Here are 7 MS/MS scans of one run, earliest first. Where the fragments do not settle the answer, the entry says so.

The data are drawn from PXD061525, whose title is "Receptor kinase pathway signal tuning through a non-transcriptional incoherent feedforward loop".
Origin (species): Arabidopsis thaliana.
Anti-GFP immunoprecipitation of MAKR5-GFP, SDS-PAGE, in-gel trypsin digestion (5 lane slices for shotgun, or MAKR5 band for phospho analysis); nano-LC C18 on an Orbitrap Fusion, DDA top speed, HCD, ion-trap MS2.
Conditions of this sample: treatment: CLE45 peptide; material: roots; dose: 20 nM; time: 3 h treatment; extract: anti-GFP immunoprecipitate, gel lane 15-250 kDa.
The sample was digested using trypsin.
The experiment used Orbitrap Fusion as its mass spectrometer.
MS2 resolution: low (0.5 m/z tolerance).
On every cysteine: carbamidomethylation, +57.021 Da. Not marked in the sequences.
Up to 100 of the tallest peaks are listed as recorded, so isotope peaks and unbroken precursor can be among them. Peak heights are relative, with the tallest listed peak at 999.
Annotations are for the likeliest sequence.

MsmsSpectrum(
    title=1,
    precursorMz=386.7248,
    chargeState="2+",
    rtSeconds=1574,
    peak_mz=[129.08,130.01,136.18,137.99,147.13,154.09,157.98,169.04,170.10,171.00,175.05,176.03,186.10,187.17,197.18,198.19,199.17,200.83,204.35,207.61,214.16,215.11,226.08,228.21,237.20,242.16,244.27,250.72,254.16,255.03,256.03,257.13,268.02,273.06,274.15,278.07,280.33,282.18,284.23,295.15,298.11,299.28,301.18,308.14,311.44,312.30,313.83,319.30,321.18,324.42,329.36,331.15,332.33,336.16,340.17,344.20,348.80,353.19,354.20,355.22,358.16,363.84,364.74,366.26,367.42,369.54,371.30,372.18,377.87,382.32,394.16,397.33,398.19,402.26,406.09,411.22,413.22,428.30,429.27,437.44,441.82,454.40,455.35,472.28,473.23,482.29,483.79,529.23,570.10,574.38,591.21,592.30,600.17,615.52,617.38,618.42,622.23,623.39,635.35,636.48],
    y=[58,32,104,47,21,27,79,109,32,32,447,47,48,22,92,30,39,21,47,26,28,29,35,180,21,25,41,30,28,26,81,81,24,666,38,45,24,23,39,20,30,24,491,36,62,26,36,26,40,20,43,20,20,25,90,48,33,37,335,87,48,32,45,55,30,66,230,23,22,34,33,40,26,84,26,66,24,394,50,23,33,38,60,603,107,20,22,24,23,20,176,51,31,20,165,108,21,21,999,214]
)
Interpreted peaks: 175.05 -> y1 +R | 371.30 -> y3 +PV | 472.28 -> y4 +T | 301.18 -> b3 +RSG | 402.26 -> b4 +T | 354.20 -> y3-NH3 | 482.29 -> b5-NH3 | 273.06 -> a3 | 355.22 -> y3-NH3 isotope | 372.18 -> y3 isotope | 473.23 -> y4 isotope
Sequences that fit:
- RSGTPVR 0.50

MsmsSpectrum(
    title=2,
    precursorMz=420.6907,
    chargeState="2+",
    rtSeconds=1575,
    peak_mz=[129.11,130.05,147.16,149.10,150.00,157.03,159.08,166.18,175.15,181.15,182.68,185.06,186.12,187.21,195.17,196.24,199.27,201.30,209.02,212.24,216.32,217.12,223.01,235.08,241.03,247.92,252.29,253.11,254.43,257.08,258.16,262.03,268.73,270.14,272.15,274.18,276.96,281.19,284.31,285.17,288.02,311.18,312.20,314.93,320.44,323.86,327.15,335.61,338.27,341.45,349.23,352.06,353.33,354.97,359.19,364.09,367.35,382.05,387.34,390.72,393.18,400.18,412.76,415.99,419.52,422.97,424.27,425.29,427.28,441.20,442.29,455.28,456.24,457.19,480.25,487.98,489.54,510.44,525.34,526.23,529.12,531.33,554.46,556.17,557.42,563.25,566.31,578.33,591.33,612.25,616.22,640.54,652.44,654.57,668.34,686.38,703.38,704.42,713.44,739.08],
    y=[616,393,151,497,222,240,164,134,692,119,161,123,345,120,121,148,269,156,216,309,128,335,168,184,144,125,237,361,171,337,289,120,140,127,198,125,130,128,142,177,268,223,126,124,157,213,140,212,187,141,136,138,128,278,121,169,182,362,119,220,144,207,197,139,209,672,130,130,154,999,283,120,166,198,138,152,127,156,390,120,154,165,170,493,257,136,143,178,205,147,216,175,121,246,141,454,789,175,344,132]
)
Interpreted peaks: no ion series assigned
Sequences that fit: no reliable match

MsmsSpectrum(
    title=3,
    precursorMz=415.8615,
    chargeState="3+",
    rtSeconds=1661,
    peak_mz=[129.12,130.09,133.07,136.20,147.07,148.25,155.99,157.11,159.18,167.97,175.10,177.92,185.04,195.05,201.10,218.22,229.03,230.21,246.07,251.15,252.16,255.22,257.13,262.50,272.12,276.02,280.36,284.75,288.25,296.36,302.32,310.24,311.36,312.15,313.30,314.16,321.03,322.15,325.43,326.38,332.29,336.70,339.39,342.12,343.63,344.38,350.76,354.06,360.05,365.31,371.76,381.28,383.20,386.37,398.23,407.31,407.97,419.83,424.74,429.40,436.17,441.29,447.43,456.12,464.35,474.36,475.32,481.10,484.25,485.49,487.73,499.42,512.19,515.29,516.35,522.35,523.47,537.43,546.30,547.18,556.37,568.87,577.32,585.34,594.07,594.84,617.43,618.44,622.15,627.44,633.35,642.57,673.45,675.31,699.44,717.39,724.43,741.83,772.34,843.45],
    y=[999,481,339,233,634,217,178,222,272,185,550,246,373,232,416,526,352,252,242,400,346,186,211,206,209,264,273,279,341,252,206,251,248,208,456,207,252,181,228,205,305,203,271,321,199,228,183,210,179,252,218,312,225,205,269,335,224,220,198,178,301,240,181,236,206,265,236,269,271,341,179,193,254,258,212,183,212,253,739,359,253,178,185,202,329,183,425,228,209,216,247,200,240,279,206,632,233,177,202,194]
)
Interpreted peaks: no ion series assigned
Sequences that fit: no confident match

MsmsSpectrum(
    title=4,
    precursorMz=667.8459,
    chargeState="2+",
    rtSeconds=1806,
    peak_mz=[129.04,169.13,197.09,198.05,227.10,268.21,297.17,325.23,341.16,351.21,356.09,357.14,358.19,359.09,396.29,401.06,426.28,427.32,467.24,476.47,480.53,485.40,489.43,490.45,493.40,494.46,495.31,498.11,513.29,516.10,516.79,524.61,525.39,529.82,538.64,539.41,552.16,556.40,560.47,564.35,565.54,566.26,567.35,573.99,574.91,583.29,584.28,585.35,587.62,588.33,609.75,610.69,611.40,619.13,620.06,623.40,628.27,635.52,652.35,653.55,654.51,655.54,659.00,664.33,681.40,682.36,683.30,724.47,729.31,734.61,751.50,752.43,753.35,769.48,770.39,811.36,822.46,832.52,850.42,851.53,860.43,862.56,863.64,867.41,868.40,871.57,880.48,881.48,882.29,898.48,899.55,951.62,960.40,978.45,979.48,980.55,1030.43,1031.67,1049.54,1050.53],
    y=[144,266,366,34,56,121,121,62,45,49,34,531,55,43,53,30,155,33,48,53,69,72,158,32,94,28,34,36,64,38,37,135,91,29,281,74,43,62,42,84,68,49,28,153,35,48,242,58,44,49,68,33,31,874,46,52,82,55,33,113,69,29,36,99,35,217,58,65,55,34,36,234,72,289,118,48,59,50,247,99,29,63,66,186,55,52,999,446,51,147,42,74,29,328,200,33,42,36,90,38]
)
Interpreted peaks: no ion series assigned
Sequences that fit: none found

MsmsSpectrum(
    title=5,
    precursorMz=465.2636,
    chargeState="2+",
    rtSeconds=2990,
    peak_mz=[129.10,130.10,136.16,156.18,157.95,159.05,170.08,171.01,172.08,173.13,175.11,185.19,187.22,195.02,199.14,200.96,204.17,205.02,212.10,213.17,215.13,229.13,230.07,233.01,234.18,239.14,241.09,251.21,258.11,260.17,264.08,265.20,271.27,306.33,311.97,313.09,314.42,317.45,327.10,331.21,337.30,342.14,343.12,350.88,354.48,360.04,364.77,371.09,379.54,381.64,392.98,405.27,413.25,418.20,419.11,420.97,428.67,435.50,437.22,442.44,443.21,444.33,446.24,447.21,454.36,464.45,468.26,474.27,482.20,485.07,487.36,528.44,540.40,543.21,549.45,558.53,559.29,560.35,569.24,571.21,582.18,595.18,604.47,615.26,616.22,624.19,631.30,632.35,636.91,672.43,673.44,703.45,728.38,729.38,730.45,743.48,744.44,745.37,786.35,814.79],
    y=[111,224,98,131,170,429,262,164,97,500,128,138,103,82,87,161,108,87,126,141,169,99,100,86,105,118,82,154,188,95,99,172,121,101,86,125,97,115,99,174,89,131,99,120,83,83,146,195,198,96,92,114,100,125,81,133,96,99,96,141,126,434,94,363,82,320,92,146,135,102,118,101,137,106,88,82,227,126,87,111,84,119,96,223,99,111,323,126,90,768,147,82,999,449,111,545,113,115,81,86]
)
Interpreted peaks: 175.11 -> y1 +R | 331.21 -> y3 +VG | 444.33 -> y4 +I | 559.29 -> y5 +D | 672.43 -> y6 +L | 743.48 -> y7 +A | 258.11 -> b2 +WA | 215.13 -> y2-NH3 | 468.26 -> b4-H2O | 230.07 -> a2 | 673.44 -> y6 isotope | 744.44 -> y7 isotope
Sequences that fit:
- WALDIVGR 0.95
Cleavages seen: 6 of 7

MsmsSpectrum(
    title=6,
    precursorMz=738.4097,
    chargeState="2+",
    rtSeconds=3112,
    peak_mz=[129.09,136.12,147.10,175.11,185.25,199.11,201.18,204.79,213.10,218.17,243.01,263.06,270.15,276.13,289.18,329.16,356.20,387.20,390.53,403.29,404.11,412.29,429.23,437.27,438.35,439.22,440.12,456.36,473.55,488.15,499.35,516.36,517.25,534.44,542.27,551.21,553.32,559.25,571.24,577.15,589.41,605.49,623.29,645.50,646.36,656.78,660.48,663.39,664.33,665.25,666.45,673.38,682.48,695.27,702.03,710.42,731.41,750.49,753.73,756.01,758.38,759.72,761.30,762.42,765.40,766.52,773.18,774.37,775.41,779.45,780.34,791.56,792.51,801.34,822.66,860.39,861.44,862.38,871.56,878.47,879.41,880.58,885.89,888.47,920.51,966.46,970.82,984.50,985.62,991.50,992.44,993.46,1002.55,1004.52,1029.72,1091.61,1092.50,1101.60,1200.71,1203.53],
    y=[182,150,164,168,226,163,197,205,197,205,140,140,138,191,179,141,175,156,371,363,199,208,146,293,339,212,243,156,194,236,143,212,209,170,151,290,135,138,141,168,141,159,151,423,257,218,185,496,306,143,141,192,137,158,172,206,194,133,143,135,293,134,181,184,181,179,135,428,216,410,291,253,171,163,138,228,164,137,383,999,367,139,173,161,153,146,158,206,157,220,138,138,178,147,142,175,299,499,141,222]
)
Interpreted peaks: 147.10 -> y1 +K | 645.50 -> y6 | 758.38 -> y7 +L | 871.56 -> y8 +L | 984.50 -> y9 +L | 1200.71 -> y11 +SE | 276.13 -> b3 +FGA | 605.49 -> b6 +SEL | 888.47 -> b9 +LLG | 129.09 -> y1-H2O | 985.62 -> y9 isotope
Sequences that fit:
- FGASELLLGLNVDK 0.85
Cleavages seen: 7 of 13

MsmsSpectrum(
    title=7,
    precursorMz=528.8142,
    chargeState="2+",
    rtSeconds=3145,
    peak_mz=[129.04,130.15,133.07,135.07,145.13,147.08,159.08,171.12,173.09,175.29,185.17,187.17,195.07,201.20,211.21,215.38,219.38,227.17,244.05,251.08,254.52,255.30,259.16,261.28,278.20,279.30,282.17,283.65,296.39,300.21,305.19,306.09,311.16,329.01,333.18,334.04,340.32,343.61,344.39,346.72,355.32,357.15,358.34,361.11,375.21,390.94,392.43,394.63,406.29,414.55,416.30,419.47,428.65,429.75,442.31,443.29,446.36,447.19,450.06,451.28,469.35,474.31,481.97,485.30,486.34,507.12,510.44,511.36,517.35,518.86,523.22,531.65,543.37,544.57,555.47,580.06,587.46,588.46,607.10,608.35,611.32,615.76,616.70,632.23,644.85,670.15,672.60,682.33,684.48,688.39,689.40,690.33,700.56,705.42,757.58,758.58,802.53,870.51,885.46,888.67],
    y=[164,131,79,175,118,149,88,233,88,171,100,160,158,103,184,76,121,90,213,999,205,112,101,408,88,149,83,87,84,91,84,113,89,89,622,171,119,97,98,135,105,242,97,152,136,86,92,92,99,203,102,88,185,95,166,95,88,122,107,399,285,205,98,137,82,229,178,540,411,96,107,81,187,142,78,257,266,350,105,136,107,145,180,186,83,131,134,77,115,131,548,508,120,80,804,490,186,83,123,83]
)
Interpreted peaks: 175.29 -> y1 +R | 361.11 -> y2 +W | 474.31 -> y3 +L | 587.46 -> y4 +I | 700.56 -> y5 +L | 757.58 -> y6 +G | 870.51 -> y7 +I | 187.17 -> b2 +EG | 300.21 -> b3 +I | 357.15 -> b4 +G | 682.33 -> y5-H2O | 282.17 -> b3-H2O | 555.47 -> a6 | 758.58 -> y6 isotope
Sequences that fit:
- EGIGLILWR 0.90
Cleavages seen: 7 of 8